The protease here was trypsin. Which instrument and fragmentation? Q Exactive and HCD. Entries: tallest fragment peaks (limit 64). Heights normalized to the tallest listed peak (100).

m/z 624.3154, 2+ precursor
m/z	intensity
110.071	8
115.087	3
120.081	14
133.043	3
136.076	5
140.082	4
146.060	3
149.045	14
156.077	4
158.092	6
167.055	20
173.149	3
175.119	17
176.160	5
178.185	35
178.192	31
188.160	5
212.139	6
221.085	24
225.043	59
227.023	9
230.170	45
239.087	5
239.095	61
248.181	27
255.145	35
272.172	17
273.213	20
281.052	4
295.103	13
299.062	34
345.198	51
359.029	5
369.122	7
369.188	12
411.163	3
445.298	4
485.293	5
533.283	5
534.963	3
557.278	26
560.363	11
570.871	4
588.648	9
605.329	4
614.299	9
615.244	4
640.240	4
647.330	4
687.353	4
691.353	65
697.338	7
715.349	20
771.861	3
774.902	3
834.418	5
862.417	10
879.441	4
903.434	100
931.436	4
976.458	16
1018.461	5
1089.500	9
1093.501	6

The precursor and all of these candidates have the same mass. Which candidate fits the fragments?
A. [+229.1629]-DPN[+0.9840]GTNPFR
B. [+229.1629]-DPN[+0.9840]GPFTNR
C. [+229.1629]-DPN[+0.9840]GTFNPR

[+229.1629]-DPN[+0.9840]GTFNPR, option C.

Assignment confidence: near certain
Matched peaks: 175.12 [y1] | 272.17 [y2] | 533.28 [y4] | 691.35 [y6] | 903.43 [y8] | 345.20 [b1] | 557.28 [b3] | 614.30 [b4] | 715.35 [b5] | 862.42 [b6] | 976.46 [b7] | 158.09 [y1-NH3] | 255.15 [y2-NH3] | 369.19 [y3-NH3] | 697.34 [b5-H2O] | 687.35 [a5] | 834.42 [a6] | 120.08 [immonium F] | 230.17 [whole tag]